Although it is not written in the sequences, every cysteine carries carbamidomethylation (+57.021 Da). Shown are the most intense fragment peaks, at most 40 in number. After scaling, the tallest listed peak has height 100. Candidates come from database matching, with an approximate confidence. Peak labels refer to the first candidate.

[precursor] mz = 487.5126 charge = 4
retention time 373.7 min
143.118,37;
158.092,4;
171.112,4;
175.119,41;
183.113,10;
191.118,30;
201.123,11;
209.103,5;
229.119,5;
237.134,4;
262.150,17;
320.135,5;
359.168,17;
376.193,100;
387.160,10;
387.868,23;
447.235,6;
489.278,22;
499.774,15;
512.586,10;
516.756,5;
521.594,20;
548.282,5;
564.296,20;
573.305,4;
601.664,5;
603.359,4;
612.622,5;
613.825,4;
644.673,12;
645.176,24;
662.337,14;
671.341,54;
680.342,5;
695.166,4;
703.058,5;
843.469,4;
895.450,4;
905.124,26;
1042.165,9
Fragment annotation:
m/z 175.119: y1 +R
m/z 262.150: y2 +S
m/z 376.193: y3 +N
m/z 489.278: y4 +I
m/z 229.119: b2 +EV
m/z 573.305: b10^2
m/z 680.342: b12^2 +VD
m/z 158.092: y1-NH3
m/z 359.168: y3-NH3
m/z 447.235: b4-H2O
m/z 548.282: b5-H2O
m/z 499.774: b9-H2O^2
m/z 564.296: b10-H2O^2
m/z 613.825: b11-H2O^2
m/z 671.341: b12-H2O^2
m/z 201.123: a2
m/z 237.134: int VH
Candidates:
* EVVHTVTLHEVDVINSR - 0.90
Formula: C84H139N25O28 | Precursor error: -0.4 ppm | Bonds covered: 7 of 16 | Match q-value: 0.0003 | Measured neutral mass: 1946.021 Da | Order not shown by the fragments: E1-V2, V3-E10, V11-D12

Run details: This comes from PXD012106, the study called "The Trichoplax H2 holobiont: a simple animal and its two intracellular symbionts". Sampled organism(s): Trichoplax sp. H2. For digestion, trypsin was used. Measured on Q Exactive (HCD).